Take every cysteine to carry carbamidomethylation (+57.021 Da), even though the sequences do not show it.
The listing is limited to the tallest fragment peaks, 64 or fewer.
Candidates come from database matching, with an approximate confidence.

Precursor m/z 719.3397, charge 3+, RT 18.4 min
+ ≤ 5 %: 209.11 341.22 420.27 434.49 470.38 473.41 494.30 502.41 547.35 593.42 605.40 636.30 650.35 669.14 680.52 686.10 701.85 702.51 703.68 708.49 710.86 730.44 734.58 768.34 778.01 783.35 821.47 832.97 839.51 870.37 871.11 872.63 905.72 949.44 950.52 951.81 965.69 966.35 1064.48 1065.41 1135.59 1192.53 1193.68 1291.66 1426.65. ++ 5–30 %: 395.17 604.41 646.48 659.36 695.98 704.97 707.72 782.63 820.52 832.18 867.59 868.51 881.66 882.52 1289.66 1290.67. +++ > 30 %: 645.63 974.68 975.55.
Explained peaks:
820.52	y_7
949.44	y_8
1064.48	y_9
1135.59	y_10
1192.53	y_11
1289.66	y_12
645.63	y_12++
1426.65	y_13
782.63	y_14++
832.18	y_15++
881.66	y_16++
974.68	y_17++
650.35	y_17+++
695.98	y_18+++
209.11	b_2
395.17	b_3
494.30	b_4
593.42	b_5
730.44	b_6
867.59	b_7
434.49	b_7++
669.14	b_12++
905.72	b_16++
704.97	y_13-H2O++
872.63	y_16-H2O++
965.69	y_17-H2O++
702.51	a_6
839.51	a_7
604.41	y_5 or b_11++
821.47	y_7 isotope
868.51	b_7 isotope
950.52	y_8 isotope
1193.68	y_11 isotope
1290.67	y_12 isotope
Possible peptides:
1. AHWVVHHPGADESEWATAR (prob. 99%)
Mods: none | Elemental formula: C96H134N30O28 | Calculated mass: 2154.9984 Da | Error: -0.5 ppm | Share of listed intensity explained: 71% | Backbone bonds with an ion: 13 of 18 | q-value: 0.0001 | Observed mass: 2154.997 Da | Order not shown by the fragments: S13-A16, T17-R19

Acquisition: Sample: Trypanosoma brucei brucei TREU927. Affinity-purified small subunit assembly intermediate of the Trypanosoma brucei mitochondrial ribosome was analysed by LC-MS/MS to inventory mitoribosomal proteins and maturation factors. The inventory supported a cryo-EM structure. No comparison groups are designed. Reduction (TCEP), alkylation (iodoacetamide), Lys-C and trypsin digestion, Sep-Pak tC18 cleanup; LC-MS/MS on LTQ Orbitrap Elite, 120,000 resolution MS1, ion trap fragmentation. Protease for the digest: trypsin. Run on LTQ Orbitrap Elite. MS2 resolution: low (0.5 m/z tolerance).